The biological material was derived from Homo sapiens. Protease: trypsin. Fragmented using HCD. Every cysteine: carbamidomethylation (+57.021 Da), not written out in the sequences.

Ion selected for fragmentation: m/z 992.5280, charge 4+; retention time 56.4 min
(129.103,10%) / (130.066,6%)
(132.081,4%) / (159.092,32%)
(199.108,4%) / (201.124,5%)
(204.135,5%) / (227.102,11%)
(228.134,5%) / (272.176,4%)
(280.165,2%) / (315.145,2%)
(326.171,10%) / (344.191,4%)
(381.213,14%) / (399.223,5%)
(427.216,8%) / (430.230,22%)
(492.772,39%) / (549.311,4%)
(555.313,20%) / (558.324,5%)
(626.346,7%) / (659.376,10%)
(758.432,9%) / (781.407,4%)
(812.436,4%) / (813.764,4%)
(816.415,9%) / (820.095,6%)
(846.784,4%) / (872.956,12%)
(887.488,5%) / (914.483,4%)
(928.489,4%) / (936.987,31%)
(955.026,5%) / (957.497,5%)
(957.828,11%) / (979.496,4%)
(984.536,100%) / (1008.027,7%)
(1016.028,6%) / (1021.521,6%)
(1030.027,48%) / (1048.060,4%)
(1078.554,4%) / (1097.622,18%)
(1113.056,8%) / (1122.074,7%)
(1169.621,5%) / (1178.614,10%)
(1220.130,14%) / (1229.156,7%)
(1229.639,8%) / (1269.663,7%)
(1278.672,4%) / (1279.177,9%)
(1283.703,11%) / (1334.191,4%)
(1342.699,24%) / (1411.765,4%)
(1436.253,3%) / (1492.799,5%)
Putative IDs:
#1 KNTPFLYDLVMTHALQWPSLTVQWLPEVTKPEGK (99%)
Formula: C186H284N44O50S
Precursor mass error: +1.9 ppm
Intensity explained: 85%
Bond coverage: 19 of 33
Source protein: Histone-binding protein RBBP7 (RBBP7, Q16576)
Protein positions: 25-58
Protein's organism: Homo sapiens
Precursor neutral mass: 3966.083 Da
Residues the ladder does not order: K1-T3, P4-D8, L9-A14, T21-V22, P31-E32, G33-K34
Fragment annotation:
- y2, 204.135
- y4, 430.230
- y5, 558.324
- y6, 659.376
- y7, 758.432
- y8, 887.488
- y9, 984.536
- y9^2, 492.772
- y10, 1097.622
- y10^2, 549.311
- y11, 1283.703
- y12, 1411.765
- y17^2, 955.026
- y18^2, 1048.060
- b3, 344.191
- b8, 979.496
- b14^2, 816.415
- b15^2, 872.956
- b16^2, 936.987
- b17^2, 1030.027
- b18^2, 1078.554
- b19^2, 1122.074
- b20^2, 1178.614
- b22^2, 1278.672
- b23^2, 1342.699
- b24^3, 957.497
- y1-H2O, 129.103
- b17-NH3^2, 1021.521
- b19-H2O^2, 1113.056
- b20-H2O^2, 1169.621
- b21-H2O^2, 1220.130
- b22-H2O^2, 1269.663
- b23-NH3^2, 1334.191
- internal TP, 199.108
- internal SL, 201.124
- internal PE, 227.102
- internal VQ, 228.134
- internal QW, 315.145
- internal PEV, 326.171
- internal PSLT, 399.223
- internal PEVT, 427.216
- internal PEVTK, 555.313
- Imm-W, 159.092
- b24^3 iso1, 957.828
- b22^2 iso1, 1279.177